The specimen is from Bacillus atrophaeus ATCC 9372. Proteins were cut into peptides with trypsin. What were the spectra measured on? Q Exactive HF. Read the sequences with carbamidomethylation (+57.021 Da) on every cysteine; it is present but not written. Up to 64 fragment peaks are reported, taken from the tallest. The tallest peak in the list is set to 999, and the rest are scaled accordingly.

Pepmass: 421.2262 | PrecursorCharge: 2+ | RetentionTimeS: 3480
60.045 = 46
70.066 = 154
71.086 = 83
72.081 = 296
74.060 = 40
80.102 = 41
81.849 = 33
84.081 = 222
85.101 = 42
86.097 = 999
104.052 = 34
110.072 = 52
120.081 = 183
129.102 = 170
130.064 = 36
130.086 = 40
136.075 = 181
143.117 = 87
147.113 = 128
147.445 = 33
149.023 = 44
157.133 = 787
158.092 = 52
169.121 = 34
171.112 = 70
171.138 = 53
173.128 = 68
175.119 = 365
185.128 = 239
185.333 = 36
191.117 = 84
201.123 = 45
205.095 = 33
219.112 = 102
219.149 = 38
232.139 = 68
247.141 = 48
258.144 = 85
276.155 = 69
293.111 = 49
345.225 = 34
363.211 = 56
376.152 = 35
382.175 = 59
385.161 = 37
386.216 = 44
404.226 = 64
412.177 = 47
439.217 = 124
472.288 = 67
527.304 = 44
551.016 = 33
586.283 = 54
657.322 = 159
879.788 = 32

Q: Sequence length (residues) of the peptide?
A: Residue count: 7.

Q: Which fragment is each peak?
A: 147.113 = y1 +K, 276.155 = y2 +E, 439.217 = y3 +Y, 586.283 = y4 +F, 657.322 = y5 +A, 185.128 = b2 +AL, 129.102 = y1-H2O, 130.086 = y1-NH3, 258.144 = y2-H2O, 157.133 = a2, 191.117 = internal AF-CO, 219.112 = internal AF, 293.111 = internal YE, 382.175 = internal AFY, 84.081 = K-NH3 immonium, 86.097 = L/I immonium, 120.081 = F immonium, 136.075 = Y immonium

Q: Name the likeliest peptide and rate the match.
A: ALAFYEK, probability 0.95

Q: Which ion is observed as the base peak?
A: The peak at m/z 86.097 is L/I immonium: the immonium ion of leucine or isoleucine.

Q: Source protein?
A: Response regulator aspartate phosphatase (BATR1942_03855, A0ABM5LVQ4), residues 353 to 359; it is shared, with other genes numbering 1.